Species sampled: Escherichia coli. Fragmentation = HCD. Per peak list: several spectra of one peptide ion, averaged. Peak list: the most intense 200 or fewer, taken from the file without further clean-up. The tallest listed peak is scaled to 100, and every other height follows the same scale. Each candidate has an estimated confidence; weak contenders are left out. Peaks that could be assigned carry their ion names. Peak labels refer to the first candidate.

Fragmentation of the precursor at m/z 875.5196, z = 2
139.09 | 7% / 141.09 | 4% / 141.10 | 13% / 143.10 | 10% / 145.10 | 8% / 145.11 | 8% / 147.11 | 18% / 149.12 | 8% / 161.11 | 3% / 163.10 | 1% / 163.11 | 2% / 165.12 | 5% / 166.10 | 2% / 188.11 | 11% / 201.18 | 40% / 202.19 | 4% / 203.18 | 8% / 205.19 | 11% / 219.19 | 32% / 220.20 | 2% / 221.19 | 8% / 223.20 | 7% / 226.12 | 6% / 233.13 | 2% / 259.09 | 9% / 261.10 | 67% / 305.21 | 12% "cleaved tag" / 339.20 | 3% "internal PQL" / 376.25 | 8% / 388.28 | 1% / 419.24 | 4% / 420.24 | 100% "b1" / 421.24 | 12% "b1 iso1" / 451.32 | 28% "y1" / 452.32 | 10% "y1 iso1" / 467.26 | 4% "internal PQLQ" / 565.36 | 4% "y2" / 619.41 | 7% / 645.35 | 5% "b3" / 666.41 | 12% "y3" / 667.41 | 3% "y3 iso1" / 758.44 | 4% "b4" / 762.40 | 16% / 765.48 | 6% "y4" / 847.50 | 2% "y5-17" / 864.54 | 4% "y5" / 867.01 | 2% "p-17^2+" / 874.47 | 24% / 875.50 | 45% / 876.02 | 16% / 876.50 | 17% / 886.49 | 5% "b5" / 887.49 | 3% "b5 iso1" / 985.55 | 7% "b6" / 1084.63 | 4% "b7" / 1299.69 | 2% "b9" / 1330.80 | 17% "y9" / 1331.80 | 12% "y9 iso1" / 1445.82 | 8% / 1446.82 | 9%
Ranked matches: {"(+304.21)-DPQLQVVTNK(+304.21)": "99%"}
Modified residues: an iTRAQ 8-plex tag on the N-terminus and an iTRAQ 8-plex tag on K10; Formula: C63[13C]14H132N20[15N]2O23; Calculated mass: 1749.0246 Da; Share of listed intensity explained: 37%; Cleavages seen: 8 of 9; Source protein: Inner membrane lipoprotein DcrB (dcrB, P0AEE1); Protein positions: 111-120; Species: Escherichia coli; Order not shown by the fragments: P2-Q3